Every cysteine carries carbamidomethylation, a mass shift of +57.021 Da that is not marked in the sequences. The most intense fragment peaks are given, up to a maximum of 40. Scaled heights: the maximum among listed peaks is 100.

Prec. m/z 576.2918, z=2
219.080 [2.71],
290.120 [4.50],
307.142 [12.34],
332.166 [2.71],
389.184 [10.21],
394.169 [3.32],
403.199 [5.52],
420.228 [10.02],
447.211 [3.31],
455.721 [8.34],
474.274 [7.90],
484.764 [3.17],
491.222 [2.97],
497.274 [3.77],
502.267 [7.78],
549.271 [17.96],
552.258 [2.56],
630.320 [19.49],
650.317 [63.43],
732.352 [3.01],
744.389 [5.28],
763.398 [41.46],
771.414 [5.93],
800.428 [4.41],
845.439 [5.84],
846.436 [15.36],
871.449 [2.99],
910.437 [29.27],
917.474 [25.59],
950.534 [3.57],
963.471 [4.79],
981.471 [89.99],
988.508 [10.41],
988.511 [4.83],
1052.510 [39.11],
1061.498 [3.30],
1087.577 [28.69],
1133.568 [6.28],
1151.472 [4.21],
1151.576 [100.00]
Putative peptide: VAAM[Oxidation]LTELCK
Confidence in the match: very high
Molecular formula: C48H86N12O16S2
Share of listed intensity explained: 82%
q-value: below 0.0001
Taxon: Akkermansia muciniphila
Neutral mass: 1150.569 Da
Order taken from the database: C9-K10
Labelled peaks:
  307.142 y2
  420.228 y3
  549.271 y4
  650.317 y5
  763.398 y6
  910.437 y7
  455.721 y7^2
  981.471 y8
  1052.510 y9
  389.184 b4
  502.267 b5
  732.352 b7
  845.439 b8
  290.120 y2-NH3
  403.199 y3-NH3
  846.436 y7-CH4SO
  447.211 y7-NH3^2
  917.474 y8-CH4SO
  963.471 y8-H2O
  988.511 y9-CH4SO
  474.274 a5
  1151.576 prec
  219.080 internal-AM[Oxidation]

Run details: The sample was obtained from Akkermansia muciniphila ATCC BAA-835. The sample: strain: ATCC BAA-835; treatment: monoculture; medium: BHI base medium; material: cell pellet; time: 24 h. The protease used was trypsin. For these measurements the instrument was timsTOF Pro.